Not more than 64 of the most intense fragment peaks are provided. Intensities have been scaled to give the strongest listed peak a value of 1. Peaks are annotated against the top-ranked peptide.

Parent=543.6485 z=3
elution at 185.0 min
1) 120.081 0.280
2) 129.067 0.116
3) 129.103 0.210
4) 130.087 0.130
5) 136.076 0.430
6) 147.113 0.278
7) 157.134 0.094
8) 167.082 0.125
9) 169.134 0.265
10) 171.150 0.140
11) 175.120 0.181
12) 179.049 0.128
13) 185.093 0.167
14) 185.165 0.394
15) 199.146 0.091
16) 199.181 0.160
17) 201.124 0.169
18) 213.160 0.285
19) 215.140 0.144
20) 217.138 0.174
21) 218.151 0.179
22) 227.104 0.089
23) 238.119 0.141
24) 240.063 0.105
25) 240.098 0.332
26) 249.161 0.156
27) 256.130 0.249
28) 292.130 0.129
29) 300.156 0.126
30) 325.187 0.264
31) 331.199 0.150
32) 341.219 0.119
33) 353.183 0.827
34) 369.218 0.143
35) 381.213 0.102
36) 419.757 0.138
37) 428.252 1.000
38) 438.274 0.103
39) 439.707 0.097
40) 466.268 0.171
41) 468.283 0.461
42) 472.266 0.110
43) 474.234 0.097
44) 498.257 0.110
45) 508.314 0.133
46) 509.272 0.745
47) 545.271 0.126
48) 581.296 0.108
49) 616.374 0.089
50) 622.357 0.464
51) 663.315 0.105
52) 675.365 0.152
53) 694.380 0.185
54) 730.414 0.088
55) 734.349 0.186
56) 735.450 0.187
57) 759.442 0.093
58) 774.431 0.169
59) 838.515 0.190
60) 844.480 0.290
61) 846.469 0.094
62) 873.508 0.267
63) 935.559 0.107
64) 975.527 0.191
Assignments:
mz,ion
147.113,y1
331.199,y3
428.252,y4
838.515,y8
419.757,y8(2+)
935.559,y9
468.283,y9(2+)
227.104,b2
581.296,b6
694.380,b7
975.527,b10
129.103,y1-18
130.087,y1-17
238.119,internal-PSA-18
256.130,internal-PSA
369.218,internal-PSAL
381.213,internal-PVPS
466.268,internal-PSALP
508.314,internal-PPSLI
Peptide candidates:
  EPVPSALPPSLIPPSK | very strong, 99%
Modified residues: none
Formula: C76H125N17O22
Error: +3.2 ppm
Precursor neutral mass: 1627.924 Da

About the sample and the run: Material from Homo sapiens was analysed. The sample: material: cells; extract: HLA class I bound peptides (immunoprecipitation); fraction: SCX fraction 1. The fragmentation method was HCD.